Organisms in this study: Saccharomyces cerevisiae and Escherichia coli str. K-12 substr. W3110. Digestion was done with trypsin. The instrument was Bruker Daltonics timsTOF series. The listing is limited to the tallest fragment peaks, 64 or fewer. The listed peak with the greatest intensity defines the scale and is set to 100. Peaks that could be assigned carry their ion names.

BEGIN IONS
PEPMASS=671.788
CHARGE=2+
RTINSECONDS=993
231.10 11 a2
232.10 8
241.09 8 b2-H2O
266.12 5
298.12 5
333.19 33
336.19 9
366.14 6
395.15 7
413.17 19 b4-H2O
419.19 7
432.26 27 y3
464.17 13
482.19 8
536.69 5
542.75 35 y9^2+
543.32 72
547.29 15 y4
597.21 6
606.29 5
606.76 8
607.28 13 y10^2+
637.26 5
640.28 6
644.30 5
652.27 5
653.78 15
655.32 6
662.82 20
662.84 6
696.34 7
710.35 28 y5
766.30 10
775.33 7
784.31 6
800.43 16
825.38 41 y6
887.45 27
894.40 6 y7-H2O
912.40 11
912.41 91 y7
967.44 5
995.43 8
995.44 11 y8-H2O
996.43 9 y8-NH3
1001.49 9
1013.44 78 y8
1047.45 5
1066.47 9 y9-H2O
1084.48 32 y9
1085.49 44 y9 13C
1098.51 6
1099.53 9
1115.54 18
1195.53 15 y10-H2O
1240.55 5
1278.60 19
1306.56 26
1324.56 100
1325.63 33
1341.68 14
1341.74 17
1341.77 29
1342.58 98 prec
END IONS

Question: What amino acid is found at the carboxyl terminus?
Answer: The residue is lysine (K).

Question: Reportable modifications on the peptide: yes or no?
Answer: Nope.

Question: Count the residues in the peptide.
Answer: It has 11 residues.

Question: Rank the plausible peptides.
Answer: EEATSDYDREK - 99%

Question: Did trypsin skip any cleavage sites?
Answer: 1 missed, following R9.